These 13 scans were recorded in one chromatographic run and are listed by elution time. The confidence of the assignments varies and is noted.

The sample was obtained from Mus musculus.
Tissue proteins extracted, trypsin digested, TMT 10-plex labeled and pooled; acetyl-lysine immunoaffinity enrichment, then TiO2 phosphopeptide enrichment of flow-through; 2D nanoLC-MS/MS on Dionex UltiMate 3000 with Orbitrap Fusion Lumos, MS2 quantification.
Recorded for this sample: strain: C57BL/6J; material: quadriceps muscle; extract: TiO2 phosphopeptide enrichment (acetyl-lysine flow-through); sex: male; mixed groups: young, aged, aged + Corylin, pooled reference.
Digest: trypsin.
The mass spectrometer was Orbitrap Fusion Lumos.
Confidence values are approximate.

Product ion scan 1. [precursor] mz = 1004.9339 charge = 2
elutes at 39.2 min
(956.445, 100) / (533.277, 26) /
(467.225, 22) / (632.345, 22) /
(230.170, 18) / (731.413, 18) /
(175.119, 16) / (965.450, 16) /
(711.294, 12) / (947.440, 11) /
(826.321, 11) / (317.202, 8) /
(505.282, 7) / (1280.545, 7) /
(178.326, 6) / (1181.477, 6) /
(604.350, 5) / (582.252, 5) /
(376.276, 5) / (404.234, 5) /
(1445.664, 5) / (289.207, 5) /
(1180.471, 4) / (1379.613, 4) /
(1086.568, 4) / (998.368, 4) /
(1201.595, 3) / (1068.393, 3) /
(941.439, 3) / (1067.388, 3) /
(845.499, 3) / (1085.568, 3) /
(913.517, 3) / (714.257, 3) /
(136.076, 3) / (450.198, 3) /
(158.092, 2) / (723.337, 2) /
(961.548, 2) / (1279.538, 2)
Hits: {"(tmt)-SSEVVLS(ph)GDDEDYQR selected as M+1": "60%", "(tmt)-SSEVVLSGDDEDY(ph)Q(deam)R": "10%", "(tmt)-SSEVVLSGDDEDY(ph)QR selected as M+1": "5%"}
Neutral mass: 2007.853 Da (M+1 peak)
Marked peaks (first sequence):
ion	m/z
y1	175.119
b1	317.202
b2	404.234
b3	533.277
b4	632.345
b5	731.413
y1-NH3	158.092
b7-H3PO4	913.517
b9-H3PO4	1085.568
a1	289.207
a3	505.282
a4	604.350
imm(Y)	136.076
intact tag	230.170
b9-H3PO4 iso1	1086.568

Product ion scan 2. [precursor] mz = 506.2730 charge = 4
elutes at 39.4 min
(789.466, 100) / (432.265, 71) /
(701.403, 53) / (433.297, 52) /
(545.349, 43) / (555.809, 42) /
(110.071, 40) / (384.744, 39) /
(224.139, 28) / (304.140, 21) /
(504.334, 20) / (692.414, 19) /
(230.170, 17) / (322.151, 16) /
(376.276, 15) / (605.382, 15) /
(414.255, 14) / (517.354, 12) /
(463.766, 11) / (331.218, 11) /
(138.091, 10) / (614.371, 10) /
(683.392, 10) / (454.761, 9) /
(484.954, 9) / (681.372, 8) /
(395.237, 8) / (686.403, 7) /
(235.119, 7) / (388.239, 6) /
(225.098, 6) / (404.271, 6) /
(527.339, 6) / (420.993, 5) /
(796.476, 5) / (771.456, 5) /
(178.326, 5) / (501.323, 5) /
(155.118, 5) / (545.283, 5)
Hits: {"(tmt)-TTLS(ph)SIPSHPSTAGK(tmt)": "50%", "(tmt)-TTLSS(ph)IPSHPSTAGK(tmt)": "45%"}
Neutral mass: 2021.063 Da
Marked peaks (first sequence):
ion	m/z
y1	376.276
y2	433.297
y3	504.334
y4	605.382
y5	692.414
y6	789.466
y6²⁺	395.237
y7²⁺	463.766
y9²⁺	555.809
b1	331.218
b2	432.265
b3	545.349
y6-H2O	771.456
y7-H2O²⁺	454.761
b2-H2O	414.255
b3-H2O	527.339
b4-H3PO4	614.371
b5-H3PO4	701.403
a2	404.271
a3	517.354
int SH	225.098
int HP	235.119
int PSH-H2O	304.140
int PSH	322.151
imm(H)	110.071
intact tag	230.170

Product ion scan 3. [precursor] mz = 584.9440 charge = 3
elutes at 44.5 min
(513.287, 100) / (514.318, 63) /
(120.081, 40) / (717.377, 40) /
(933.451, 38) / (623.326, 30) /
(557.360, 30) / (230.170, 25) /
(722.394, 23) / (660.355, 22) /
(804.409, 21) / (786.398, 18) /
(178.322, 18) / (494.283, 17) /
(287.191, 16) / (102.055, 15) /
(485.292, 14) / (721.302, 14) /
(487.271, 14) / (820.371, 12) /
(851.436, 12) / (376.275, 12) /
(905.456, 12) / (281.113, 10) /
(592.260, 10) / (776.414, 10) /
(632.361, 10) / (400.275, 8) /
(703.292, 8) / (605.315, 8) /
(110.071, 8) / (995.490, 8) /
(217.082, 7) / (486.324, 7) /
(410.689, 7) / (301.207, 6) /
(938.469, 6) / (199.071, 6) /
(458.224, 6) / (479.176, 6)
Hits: {"(tmt)-GPQ(deam)FGSEVELRHS(ph)": "90%"}
Calculated mass: 1751.8083 Da
Share of listed intensity explained: 75%
Bond coverage: 9 of 12
Neutral mass: 1751.810 Da
Residues the ladder does not order: P2-Q3, R11-S13
Marked peaks:
ion	m/z
y3	479.176
y4	592.260
y5	721.302
y6	820.371
y6²⁺	410.689
b1	287.191
b3	513.287
b4	660.355
b5	717.377
b6	804.409
b7	933.451
y4-H3PO4	494.283
y5-H3PO4	623.326
y5-H2O	703.292
y6-H3PO4	722.394
y7-H3PO4	851.436
y8-H3PO4	938.469
y9-H3PO4	995.490
b6-H2O	786.398
a3	485.292
a4	632.361
a6	776.414
a7	905.456
int SE-H2O	199.071
int SE	217.082
imm(E)	102.055
imm(H)	110.071
imm(F)	120.081
intact tag	230.170

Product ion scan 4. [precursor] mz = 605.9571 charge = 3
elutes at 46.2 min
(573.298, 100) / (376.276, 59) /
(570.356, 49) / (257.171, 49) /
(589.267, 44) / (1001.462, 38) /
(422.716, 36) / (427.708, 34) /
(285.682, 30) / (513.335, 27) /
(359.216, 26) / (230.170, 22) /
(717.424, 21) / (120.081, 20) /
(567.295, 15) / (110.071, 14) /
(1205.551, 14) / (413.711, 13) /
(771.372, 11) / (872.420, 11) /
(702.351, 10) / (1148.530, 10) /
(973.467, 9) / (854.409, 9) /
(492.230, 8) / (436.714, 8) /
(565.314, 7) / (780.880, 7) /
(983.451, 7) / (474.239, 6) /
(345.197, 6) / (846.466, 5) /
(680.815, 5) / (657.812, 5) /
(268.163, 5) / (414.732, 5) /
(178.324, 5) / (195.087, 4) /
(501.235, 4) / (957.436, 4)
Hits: {"(tmt)-DEDIS(ph)TEFGHK(tmt)": "70%", "(tmt)-DEDIST(ph)EFGHK(tmt)": "25%"}
Neutral mass: 1814.849 Da
Marked peaks (first sequence):
ion	m/z
y1	376.276
y2	513.335
y2²⁺	257.171
y3	570.356
y3²⁺	285.682
y4	717.424
y4²⁺	359.216
y5	846.466
b1	345.197
b2	474.239
b3	589.267
b4	702.351
y5-H2O²⁺	414.732
y8-H3PO4²⁺	565.314
b5-H3PO4	771.372
b6-H3PO4	872.420
b7-H3PO4	1001.462
b8-H3PO4	1148.530
b9-H3PO4	1205.551
parent-H3PO4³⁺	573.298
int GH	195.087
imm(H)	110.071
imm(F)	120.081
intact tag	230.170

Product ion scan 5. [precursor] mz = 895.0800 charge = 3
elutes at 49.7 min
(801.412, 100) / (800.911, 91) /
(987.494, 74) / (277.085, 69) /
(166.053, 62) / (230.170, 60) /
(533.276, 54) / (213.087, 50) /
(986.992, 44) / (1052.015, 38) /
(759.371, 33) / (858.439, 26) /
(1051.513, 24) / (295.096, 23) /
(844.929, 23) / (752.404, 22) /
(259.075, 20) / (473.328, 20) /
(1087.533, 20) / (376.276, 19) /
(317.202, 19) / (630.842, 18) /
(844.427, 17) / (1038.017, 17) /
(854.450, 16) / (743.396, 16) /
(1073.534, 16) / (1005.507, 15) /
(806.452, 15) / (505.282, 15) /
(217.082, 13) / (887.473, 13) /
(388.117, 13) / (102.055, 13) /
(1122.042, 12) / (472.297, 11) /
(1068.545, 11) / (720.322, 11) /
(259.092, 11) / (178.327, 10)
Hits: {"(tmt)-SSEPEVFVRPQDSIGDEASEEM(ox)": "99%"}
Calculated mass: 2682.2170 Da
Share of listed intensity explained: 75%
Bond coverage: 13 of 21
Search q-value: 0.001
Neutral mass: 2682.218 Da
Residues the ladder does not order: S2-E3, P4-E5, V8-R9, P10-Q11, I14-D16, A18-E20
Marked peaks:
ion	m/z
y1	166.053
y2	295.096
b1	317.202
b3	533.276
b5	759.371
b6	858.439
b7	1005.507
b9²⁺	630.842
b11²⁺	743.396
b12²⁺	800.911
b13²⁺	844.427
b16²⁺	986.992
b17²⁺	1051.513
y2-H2O	277.085
b7-H2O	987.494
b19-NH3²⁺	1122.042
a3	505.282
int SE	217.082
int EE	259.092
imm(E)	102.055
intact tag	230.170
b12²⁺ iso1	801.412
b13²⁺ iso1	844.929
b17²⁺ iso1	1052.015

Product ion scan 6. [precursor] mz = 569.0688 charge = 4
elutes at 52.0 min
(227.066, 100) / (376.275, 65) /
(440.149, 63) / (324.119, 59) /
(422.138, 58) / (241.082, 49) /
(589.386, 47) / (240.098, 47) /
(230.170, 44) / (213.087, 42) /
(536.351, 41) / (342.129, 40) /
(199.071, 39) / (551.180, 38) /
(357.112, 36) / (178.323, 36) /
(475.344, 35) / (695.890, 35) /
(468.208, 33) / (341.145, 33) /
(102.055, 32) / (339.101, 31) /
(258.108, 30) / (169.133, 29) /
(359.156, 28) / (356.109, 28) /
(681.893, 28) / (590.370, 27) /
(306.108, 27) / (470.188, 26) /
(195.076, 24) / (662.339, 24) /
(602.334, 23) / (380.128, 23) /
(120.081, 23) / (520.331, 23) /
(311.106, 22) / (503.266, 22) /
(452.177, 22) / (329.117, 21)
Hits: unassigned
Neutral mass: 2272.246 Da

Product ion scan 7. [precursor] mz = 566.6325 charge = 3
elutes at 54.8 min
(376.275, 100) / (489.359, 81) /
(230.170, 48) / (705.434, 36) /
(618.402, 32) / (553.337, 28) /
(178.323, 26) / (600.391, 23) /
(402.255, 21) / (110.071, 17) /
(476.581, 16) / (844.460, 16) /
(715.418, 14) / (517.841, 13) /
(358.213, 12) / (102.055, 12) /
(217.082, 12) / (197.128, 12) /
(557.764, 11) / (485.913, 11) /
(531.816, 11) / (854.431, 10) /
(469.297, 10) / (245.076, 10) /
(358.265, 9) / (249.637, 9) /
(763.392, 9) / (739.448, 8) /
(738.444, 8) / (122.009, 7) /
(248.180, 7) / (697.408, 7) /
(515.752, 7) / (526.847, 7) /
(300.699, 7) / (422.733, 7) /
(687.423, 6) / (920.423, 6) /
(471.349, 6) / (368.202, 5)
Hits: {"(tmt)-KLEDEC(mmts)SELK(tmt)": "75%", "K(tmt)LEDEC(mmts)SELK(tmt)": "25%"}
Neutral mass: 1696.876 Da
Marked peaks (first sequence):
ion	m/z
y1	376.275
y2	489.359
y3	618.402
y4	705.434
y5	854.431
b1	358.265
b2	471.349
b3	600.391
b3²⁺	300.699
b4	715.418
b4²⁺	358.213
b5	844.460
b5²⁺	422.733
y4-H2O	687.423
b4-H2O	697.408
int SE	217.082
int ED	245.076
imm(E)	102.055
intact tag	230.170

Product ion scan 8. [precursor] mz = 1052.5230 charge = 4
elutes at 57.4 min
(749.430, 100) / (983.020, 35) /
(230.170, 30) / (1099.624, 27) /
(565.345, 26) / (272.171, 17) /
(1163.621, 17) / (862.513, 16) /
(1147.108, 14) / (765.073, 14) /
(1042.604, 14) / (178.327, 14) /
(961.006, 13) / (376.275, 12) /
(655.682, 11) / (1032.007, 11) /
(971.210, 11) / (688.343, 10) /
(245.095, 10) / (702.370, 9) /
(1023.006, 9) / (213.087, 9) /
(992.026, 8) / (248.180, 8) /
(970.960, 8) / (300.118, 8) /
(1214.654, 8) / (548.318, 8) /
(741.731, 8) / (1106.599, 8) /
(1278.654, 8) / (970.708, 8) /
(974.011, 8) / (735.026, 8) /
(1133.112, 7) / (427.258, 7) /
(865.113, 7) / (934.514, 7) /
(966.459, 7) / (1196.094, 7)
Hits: {"(tmt)-SPLRT(ph)SLSSLRSEHSN(deam)GTVAPDSPAADGPM(ox)LPSPPVPR": "85%"}
Calculated mass: 4206.0619 Da
Share of listed intensity explained: 70%
Bond coverage: 9 of 37
Neutral mass: 4206.063 Da
Residues the ladder does not order: S1-N16, G17-A20, P21-A26, P29-M30, P32-S33, P34-V36, P37-R38
Marked peaks:
ion	m/z
y2	272.171
y5	565.345
y7	749.430
y8	862.513
y10	1106.599
y11	1163.621
y12	1278.654
b16²⁺	1032.007
b16³⁺	688.343
b20²⁺	1196.094
y5-NH3	548.318
y10-CH4SO	1042.604
y11-CH4SO	1099.624
y12-CH4SO	1214.654
b6-H3PO4²⁺	427.258
b16-H3PO4²⁺	983.020
b16-H2O²⁺	1023.006
b20-H3PO4²⁺	1147.108
int PD	213.087
int PM(ox)	245.095
int PDS	300.118
intact tag	230.170

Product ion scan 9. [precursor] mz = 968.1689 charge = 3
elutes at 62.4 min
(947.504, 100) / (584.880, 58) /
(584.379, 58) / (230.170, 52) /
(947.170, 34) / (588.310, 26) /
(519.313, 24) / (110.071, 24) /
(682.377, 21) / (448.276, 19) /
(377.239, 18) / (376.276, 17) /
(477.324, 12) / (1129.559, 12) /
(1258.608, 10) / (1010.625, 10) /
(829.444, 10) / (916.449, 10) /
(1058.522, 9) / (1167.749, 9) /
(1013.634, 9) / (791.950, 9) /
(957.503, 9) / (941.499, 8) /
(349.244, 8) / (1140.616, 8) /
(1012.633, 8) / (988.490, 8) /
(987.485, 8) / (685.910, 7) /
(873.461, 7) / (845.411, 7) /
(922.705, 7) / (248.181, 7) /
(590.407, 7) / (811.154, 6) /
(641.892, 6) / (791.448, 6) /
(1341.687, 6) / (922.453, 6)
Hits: {"(tmt)-FAAYFQQGDM(ox)ESN(deam)GK(tmt)YITK(tmt)": "90%"}
Calculated mass: 2901.4827 Da
Share of listed intensity explained: 48%
Bond coverage: 11 of 18
Neutral mass: 2901.485 Da
Residues the ladder does not order: Q7-S12, G14-Y16
Marked peaks:
ion	m/z
y1	376.276
y2	477.324
y3	590.407
y6	1167.749
y6²⁺	584.379
y7²⁺	641.892
b1	377.239
b2	448.276
b3	519.313
b4	682.377
b5	829.444
b6	957.503
a1	349.244
intact tag	230.170
y6²⁺ iso1	584.880

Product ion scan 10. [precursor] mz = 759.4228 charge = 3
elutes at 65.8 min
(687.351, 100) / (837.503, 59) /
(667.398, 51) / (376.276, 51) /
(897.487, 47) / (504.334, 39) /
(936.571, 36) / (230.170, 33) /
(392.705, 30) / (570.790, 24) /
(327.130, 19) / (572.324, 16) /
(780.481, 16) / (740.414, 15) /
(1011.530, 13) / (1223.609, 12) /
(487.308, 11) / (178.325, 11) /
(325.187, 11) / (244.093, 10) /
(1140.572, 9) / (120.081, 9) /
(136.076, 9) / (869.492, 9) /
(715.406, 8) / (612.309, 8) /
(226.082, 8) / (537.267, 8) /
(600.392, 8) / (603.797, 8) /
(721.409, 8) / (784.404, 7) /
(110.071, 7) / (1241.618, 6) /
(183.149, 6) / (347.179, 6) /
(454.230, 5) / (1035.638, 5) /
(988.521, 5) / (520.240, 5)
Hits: {"(tmt)-NK(succ)DPLNETVVGLYQK(tmt)": "90%"}
Calculated mass: 2275.2466 Da
Share of listed intensity explained: 84%
Bond coverage: 13 of 14
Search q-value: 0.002
Neutral mass: 2275.247 Da
Residues the ladder does not order: N1-K2
Marked peaks:
ion	m/z
y1	376.276
y2	504.334
y3	667.398
y4	780.481
y5	837.503
y6	936.571
y7	1035.638
b2	572.324
b3	687.351
b4	784.404
b4²⁺	392.705
b5	897.487
b6	1011.530
b7	1140.572
b7²⁺	570.790
b8	1241.618
y2-NH3	487.308
b8-H2O	1223.609
b8-H2O²⁺	612.309
a5	869.492
int NE-H2O	226.082
int NE	244.093
int PLN	325.187
int PLNE	454.230
imm(Y)	136.076
intact tag	230.170

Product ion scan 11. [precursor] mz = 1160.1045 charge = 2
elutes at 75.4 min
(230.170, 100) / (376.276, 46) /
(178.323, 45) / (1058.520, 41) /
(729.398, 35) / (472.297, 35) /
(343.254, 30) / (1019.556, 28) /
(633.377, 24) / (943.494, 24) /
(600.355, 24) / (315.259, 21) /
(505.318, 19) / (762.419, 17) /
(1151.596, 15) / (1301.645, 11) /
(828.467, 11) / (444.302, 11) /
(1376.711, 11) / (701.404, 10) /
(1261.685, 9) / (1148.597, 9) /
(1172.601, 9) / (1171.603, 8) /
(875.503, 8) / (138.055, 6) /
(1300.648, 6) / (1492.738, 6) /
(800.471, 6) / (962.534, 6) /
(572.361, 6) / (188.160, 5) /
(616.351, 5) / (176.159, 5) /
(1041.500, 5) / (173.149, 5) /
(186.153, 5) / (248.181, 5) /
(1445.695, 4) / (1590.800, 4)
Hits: {"(tmt)-LEQQ(deam)VDDLEGSLEQEK(tmt)": "98%"}
Calculated mass: 2318.1895 Da
Share of listed intensity explained: 86%
Bond coverage: 15 of 15
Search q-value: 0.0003
Neutral mass: 2318.194 Da
Residues the ladder does not order: none
Marked peaks:
ion	m/z
y1	376.276
y2	505.318
y3	633.377
y4	762.419
y5	875.503
y6	962.534
y7	1019.556
y8	1148.597
y9	1261.685
y10	1376.711
y12	1590.800
b1	343.254
b2	472.297
b3	600.355
b4	729.398
b5	828.467
b6	943.494
b7	1058.520
b8	1171.603
b9	1300.648
y3-NH3	616.351
b7-NH3	1041.500
a1	315.259
a2	444.302
a3	572.361
a4	701.404
a5	800.471
parent-NH3²⁺	1151.596
intact tag	230.170
b8 iso1	1172.601

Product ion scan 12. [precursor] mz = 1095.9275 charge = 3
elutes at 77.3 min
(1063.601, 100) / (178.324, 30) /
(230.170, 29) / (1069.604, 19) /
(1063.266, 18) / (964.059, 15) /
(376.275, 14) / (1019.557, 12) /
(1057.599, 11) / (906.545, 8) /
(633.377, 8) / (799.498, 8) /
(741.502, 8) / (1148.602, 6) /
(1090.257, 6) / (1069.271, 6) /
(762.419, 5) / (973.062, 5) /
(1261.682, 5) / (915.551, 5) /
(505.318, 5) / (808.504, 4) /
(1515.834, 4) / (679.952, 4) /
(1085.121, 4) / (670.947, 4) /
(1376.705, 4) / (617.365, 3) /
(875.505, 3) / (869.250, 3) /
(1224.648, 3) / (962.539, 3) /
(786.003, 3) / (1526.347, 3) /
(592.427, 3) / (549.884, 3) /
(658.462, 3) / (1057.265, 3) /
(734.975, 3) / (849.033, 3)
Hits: {"(tmt)-AK(tmt)T(ph)K(tmt)LEQQ(deam)VDDLEGSLEQEK(tmt)": "85%", "(tmt)-AK(tmt)T(ph)K(tmt)LEQ(deam)QVDDLEGSLEQEK(tmt)": "5%"}
Calculated mass: 3284.7564 Da
Share of listed intensity explained: 46%
Bond coverage: 11 of 19
Neutral mass: 3284.761 Da
Residues the ladder does not order: A1-K2, T3-D10
Marked peaks (first sequence):
ion	m/z
y1	376.275
y2	505.318
y3	633.377
y4	762.419
y5	875.505
y6	962.539
y7	1019.557
y8	1148.602
y9	1261.682
y10	1376.705
b2	658.462
b3-H3PO4	741.502
b4-H3PO4²⁺	549.884
b6-H3PO4²⁺	670.947
b7-H3PO4²⁺	734.975
b8-H3PO4²⁺	799.498
b9-H3PO4²⁺	849.033
b10-H3PO4²⁺	906.545
b11-H3PO4²⁺	964.059
b13-H3PO4²⁺	1085.121
parent-H3PO4³⁺	1063.266
parent-NH3³⁺	1090.257
intact tag	230.170

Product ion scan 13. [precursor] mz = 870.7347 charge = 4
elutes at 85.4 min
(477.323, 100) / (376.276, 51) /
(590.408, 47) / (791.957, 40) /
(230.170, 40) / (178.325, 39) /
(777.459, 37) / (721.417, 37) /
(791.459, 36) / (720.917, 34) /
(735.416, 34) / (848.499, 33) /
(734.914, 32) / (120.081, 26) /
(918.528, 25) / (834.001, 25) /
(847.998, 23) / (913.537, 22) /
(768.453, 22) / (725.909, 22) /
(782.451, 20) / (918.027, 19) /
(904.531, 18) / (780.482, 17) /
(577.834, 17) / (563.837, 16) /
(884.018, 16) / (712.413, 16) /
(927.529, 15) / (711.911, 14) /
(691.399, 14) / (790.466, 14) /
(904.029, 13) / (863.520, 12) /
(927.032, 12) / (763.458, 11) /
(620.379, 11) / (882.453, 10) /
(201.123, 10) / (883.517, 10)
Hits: {"(tmt)-K(tmt)YSVW(diox)IGGSILASLSTFQQM(ox)WITK(tmt)": "30%", "(tmt)-K(tmt)YSVW(diox)IGGSILASLSTFQQMW(ox)ITK(tmt)": "5%"}
Neutral mass: 3478.910 Da
Marked peaks (first sequence):
ion	m/z
y1	376.276
y2	477.323
y3	590.408
b5²⁺	577.834
b8²⁺	691.399
b9²⁺	734.914
b10²⁺	791.459
b11²⁺	847.998
b12²⁺	883.517
b13²⁺	927.032
b9-H2O²⁺	725.909
b10-H2O²⁺	782.451
b13-H2O²⁺	918.027
int SI	201.123
imm(F)	120.081
intact tag	230.170
b9²⁺ iso1	735.416
b10²⁺ iso1	791.957
b11²⁺ iso1	848.499
b12²⁺ iso1	884.018
b13-H2O²⁺ iso1	918.528
b13²⁺ iso1	927.529